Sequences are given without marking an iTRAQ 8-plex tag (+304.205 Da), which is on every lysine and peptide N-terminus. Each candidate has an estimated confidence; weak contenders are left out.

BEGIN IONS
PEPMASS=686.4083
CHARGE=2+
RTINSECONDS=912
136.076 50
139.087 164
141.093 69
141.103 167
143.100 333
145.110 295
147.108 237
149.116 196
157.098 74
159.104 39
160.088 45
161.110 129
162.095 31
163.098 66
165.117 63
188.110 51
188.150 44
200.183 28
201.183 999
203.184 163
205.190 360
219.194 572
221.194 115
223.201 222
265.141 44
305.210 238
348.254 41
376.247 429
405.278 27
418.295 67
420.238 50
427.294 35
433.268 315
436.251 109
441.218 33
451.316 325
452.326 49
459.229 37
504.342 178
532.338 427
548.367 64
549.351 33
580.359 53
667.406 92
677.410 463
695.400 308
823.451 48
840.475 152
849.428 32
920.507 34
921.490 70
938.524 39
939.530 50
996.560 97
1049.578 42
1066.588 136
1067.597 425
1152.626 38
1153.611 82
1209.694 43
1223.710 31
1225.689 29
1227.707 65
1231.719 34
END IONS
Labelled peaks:
451.32,y1 +K
580.36,y2 +E
677.41,y3 +P
840.48,y4 +Y
939.53,y5 +V
996.56,y6 +G
376.25,b1 +A
433.27,b2 +G
532.34,b3 +V
695.40,b4 +Y
921.49,b6 +PE
823.45,y4-NH3
348.25,a1
405.28,a2
504.34,a3
667.41,a4
136.08,immonium Y
305.21,whole tag
Ranking:
1. AGVYPEK: very strong, 99%
Molecular formula: C49[13C]14H102N14[15N]2O17
Monoisotopic mass: 1370.8019 Da
Precursor mass error: +0.1 ppm
Explained intensity: 36%
Bond coverage: 6 of 6
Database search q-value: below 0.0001
Order not shown by the fragments: none

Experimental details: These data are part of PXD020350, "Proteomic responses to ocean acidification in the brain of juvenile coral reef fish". Source species: Acanthochromis polyacanthus. Sample details: material: whole brain; time: juvenile, 5 weeks old; extract: protein, tryptic peptides, SCX fractionated; mixed channels: control and elevated CO2 (short-term, long-term, inter-generational) for sensitive and tolerant parental phenotypes. Enzymatic digestion was performed using trypsin. Analysis was carried out on Q Exactive HF.